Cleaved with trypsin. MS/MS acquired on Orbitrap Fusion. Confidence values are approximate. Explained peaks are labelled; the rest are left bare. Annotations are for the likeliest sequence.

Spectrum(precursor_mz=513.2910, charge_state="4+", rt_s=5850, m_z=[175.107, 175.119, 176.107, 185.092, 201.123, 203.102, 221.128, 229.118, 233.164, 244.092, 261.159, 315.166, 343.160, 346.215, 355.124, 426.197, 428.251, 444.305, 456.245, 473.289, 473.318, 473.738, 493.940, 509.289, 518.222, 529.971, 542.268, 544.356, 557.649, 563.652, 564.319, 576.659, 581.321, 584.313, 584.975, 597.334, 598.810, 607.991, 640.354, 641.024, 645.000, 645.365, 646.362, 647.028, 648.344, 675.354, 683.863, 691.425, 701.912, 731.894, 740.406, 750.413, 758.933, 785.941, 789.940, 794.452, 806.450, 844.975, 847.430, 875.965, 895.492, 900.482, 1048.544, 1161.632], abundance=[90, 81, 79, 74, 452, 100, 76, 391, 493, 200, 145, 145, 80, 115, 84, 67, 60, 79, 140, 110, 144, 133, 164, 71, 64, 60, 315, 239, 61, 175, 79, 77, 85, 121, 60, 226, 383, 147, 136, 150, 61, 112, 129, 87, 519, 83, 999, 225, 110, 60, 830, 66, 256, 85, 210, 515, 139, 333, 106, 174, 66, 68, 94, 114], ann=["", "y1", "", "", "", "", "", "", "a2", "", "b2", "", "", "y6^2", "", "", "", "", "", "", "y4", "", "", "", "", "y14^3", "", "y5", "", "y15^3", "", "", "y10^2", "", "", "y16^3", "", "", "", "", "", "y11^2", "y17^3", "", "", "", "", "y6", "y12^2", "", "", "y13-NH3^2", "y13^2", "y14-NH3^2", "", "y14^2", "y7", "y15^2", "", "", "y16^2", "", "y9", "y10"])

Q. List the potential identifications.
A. IFTTANLKLNQDFAGLKR, 0.99

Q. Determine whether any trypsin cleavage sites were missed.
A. The chain stayed uncut after K8 and K17, which makes 2.